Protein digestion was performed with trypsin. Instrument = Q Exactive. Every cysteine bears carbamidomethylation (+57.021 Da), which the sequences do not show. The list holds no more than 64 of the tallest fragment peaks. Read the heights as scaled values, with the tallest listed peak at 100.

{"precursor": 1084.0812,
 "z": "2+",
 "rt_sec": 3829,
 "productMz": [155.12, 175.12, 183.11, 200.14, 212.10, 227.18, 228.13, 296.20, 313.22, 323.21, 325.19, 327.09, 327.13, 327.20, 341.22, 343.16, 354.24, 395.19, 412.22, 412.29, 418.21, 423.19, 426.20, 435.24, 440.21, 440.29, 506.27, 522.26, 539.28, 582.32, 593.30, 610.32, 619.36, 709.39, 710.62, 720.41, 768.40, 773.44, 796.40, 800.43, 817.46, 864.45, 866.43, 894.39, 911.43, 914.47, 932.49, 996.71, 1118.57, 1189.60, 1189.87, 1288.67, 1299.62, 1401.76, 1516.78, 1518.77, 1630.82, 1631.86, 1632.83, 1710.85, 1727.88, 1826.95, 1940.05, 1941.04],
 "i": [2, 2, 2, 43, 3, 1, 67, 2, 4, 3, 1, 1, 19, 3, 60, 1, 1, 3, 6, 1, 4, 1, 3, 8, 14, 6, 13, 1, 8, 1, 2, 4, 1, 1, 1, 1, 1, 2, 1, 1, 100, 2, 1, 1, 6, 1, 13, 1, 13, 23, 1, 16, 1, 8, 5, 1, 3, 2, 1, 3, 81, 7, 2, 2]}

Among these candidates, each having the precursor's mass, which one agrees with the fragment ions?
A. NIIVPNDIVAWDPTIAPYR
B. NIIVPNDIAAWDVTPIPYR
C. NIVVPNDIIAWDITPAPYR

Choose A, NIIVPNDIVAWDPTIAPYR.

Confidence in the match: 99%
Matched peaks:
- y1, 175.12
- a2, 200.14
- internal PN, 212.10
- internal II, 227.18
- b2, 228.13
- a3, 313.22
- b3-H2O, 323.21
- internal PND, 327.13
- b3, 341.22
- internal NDI, 343.16
- a4, 412.29
- y3-NH3, 418.21
- internal VPND, 426.20
- y3, 435.24
- internal PNDI, 440.21
- b4, 440.29
- y4, 506.27
- internal PNDIV, 539.28
- internal PNDIVA, 610.32
- y5, 619.36
- y6, 720.41
- y7-NH3, 800.43
- y7, 817.46
- y15 2+, 864.45
- y8-H2O, 914.47
- y8, 932.49
- y9, 1118.57
- y10, 1189.60
- y11, 1288.67
- y12, 1401.76
- y13, 1516.78
- y14, 1630.82
- y15-NH3, 1710.85
- y15, 1727.88
- y16, 1826.95